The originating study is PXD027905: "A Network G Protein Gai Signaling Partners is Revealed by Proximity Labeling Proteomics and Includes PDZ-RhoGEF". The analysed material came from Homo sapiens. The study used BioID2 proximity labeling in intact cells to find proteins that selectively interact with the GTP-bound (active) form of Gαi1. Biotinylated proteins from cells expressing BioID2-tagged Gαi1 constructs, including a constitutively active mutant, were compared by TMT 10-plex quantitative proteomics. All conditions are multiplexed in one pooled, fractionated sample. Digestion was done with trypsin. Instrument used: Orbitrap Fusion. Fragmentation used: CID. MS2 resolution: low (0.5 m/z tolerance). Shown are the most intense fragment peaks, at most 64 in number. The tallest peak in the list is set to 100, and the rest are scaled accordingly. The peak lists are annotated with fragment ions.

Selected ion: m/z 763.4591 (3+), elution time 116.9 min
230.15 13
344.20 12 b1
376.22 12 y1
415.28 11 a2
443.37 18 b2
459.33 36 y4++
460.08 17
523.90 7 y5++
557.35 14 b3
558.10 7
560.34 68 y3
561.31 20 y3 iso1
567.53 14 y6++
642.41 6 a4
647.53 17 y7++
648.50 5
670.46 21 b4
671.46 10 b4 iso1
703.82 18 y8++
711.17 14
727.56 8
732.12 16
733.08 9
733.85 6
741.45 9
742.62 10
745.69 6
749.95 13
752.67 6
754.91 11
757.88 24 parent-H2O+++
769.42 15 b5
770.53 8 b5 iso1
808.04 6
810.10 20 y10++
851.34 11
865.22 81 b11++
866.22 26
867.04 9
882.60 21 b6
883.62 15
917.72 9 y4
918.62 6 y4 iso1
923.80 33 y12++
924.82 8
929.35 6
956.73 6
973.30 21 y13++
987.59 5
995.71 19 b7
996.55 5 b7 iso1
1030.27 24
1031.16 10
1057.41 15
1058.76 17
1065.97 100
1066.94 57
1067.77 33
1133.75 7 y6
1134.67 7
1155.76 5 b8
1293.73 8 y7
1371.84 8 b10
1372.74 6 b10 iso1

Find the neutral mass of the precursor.
Result 2287.355 Da; calc: (m/z − 1.00728) × 3.

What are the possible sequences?
[TMT6plex]-NVNLVLLC[Carbamidomethyl]SEK[TMT6plex]PSK[TMT6plex], probability 99%

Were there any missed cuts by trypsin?
None were missed.

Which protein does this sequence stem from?
Zinc finger RNA-binding protein (ZFR, Q96KR1), residues 805 to 818.

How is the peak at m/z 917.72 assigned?
m/z 917.72 corresponds to y4, i.e. the last 4 residues (KPSK), charge 1+.